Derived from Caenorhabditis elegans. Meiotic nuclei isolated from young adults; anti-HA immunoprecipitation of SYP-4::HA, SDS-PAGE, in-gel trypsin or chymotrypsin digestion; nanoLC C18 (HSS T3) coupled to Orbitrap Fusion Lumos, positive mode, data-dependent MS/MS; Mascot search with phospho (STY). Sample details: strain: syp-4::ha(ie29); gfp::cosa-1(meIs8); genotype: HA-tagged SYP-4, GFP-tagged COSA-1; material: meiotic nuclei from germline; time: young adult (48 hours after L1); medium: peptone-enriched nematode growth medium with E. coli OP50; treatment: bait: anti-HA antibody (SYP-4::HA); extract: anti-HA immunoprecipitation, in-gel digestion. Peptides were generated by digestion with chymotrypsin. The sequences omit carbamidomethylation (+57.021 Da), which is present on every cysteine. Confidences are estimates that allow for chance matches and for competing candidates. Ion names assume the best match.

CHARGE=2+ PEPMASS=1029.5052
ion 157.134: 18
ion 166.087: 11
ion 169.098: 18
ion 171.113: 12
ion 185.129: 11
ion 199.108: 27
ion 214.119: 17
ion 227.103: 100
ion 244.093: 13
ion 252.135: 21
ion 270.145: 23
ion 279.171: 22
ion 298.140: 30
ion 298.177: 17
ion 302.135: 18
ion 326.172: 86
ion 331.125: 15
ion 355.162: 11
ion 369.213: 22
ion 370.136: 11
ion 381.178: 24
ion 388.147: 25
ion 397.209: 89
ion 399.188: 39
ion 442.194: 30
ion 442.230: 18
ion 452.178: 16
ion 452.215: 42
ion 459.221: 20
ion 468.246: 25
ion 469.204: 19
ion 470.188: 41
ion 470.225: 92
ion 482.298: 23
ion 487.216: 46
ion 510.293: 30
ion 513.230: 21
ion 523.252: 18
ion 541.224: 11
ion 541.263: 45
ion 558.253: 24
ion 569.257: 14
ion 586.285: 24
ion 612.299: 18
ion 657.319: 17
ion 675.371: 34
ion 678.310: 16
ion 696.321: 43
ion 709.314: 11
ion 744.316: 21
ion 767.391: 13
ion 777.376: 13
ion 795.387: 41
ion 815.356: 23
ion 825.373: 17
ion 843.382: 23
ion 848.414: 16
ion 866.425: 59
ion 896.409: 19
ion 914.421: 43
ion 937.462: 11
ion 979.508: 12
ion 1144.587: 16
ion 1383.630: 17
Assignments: y1 (166.087), y2 (279.171), y6 (675.371), y11 (1144.587), b4 (388.147), b5 (487.216), b6 (586.285), b7 (657.319), b9 (843.382), b10 (914.421), b15 (1383.630), b4-H2O (370.136), b5-H2O (469.204), b5-NH3 (470.188), b6-NH3 (569.257), b9-H2O (825.373), b10-H2O (896.409), a5 (459.221), int(PAT-H2O) (252.135), int(PAT) (270.145), int(EAP) (298.140), int(ATE) (302.135), int(PEV) (326.172), int(SEN) (331.125), int(DAAP) (355.162), int(APEV) (397.209), int(PATE) (399.188), int(ENVV) (442.230), int(PATEA) (470.225), int(PEVAL) (510.293)
Sequences that fit:
- GSENVVADAAPATEAPEVALF 90%
Mods: none | Calculated mass: 2056.9953 Da | Bond coverage: 9 of 20 | Species: Caenorhabditis elegans | Precursor neutral mass: 2056.996 Da